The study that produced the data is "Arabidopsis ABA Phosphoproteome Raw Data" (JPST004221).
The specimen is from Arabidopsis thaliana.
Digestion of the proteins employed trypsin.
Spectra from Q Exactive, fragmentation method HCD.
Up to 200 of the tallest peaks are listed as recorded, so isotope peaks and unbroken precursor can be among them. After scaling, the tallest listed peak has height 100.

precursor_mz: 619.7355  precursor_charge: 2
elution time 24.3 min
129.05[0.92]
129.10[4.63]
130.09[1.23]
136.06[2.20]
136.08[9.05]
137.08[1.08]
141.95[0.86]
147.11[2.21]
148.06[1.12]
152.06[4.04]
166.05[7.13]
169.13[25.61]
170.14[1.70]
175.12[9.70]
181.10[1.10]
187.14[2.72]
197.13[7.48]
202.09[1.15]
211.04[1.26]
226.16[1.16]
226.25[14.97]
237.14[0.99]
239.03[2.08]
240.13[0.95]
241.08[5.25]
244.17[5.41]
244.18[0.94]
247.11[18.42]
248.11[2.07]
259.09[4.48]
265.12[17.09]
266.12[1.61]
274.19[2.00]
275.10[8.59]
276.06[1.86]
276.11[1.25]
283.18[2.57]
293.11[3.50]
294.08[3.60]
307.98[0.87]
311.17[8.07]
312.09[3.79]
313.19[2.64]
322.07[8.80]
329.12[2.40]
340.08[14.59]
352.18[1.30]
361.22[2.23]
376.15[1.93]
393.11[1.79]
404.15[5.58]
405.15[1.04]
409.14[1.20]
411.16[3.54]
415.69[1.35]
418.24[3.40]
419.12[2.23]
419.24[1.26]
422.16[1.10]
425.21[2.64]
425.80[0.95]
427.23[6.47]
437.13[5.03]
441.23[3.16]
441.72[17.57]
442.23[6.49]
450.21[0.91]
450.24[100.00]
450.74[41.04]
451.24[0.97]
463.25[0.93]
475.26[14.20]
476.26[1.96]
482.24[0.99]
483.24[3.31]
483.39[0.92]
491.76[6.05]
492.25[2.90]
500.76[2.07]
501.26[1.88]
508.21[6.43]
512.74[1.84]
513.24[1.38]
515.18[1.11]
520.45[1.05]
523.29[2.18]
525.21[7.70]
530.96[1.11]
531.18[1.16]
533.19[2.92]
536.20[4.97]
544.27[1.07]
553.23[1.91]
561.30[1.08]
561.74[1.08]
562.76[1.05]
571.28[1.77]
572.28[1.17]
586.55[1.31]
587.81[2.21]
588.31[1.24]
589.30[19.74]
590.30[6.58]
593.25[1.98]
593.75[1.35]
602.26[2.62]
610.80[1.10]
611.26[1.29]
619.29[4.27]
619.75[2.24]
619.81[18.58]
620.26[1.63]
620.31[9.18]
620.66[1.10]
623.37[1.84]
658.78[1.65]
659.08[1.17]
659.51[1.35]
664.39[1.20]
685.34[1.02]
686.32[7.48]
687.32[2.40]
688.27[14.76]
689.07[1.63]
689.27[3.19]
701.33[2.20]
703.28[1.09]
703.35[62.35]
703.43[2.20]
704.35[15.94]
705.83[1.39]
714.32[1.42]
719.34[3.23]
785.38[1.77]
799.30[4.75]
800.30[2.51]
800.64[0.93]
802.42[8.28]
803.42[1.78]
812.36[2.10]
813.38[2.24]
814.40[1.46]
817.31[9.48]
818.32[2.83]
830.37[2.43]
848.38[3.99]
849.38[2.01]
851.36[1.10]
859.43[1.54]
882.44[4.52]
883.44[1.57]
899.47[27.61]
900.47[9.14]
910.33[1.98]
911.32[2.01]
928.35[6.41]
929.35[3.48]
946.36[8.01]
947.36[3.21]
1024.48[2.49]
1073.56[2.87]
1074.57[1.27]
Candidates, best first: {"EYEEYNS[Phospho]PK": "confident"}
PTMs: phosphorylation on S7 | Calculated monoisotopic mass: 1237.4540 Da | Precursor mass error: +2.0 ppm | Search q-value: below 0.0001 | Observed mass: 1237.456 Da
Assigned peaks: 129.10 y_1-H2O+; 130.09 y_1-NH3+; 136.08 Imm-Y; 137.08 Imm-Y isotope; 147.11 y_1+; 226.16 y_2-H2O+; 244.17 y_2+; 265.12 a_2+; 266.12 a_2+ isotope; 275.10 b_2-H2O+; 276.11 b_2-H2O+ isotope; 293.11 b_2+; 313.19 y_3-H3PO4+; 404.15 b_3-H2O+; 405.15 b_3-H2O+ isotope; 411.16 y_3+; 422.16 b_3+; 427.23 y_4-H3PO4+; 525.21 y_4+; 533.19 b_4-H2O+; 590.30 y_5-H3PO4+; 688.27 y_5+; 689.27 y_5+ isotope; 719.34 y_6-H3PO4+; 799.30 y_6-H2O+; 800.30 y_6-H2O+ isotope; 817.31 y_6+; 818.32 y_6+ isotope; 848.38 y_7-H3PO4+; 849.38 y_7-H3PO4+ isotope; 928.35 y_7-H2O+; 929.35 y_7-H2O+ isotope; 946.36 y_7+; 947.36 y_7+ isotope